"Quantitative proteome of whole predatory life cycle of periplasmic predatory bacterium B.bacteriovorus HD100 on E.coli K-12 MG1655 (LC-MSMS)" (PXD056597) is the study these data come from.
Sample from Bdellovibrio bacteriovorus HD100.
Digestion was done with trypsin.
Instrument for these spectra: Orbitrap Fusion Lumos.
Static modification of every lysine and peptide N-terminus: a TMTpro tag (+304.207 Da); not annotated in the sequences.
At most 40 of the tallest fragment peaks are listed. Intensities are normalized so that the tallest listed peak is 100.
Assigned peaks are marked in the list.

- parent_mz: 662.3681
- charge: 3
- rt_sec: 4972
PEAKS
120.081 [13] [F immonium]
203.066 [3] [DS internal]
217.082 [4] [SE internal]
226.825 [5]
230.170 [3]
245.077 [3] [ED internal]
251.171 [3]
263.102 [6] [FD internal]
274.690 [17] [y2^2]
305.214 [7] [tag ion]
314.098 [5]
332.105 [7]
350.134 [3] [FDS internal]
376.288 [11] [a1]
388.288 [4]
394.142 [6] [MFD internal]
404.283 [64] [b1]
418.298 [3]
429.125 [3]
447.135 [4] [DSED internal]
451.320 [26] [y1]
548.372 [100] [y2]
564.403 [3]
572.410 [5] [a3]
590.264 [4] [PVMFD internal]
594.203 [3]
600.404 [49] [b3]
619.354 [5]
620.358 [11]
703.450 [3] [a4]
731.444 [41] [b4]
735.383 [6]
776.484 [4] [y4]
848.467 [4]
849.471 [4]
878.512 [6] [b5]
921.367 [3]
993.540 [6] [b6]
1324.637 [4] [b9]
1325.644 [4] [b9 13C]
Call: VPVMFDSEDLPK, 0.99
Modifications: only the fixed ones | Theoretical neutral mass: 1984.0836 Da | Error: -0.6 ppm | Intensity explained: 85% | Backbone bonds with an ion: 9 of 11 | Taxon: Bdellovibrio bacteriovorus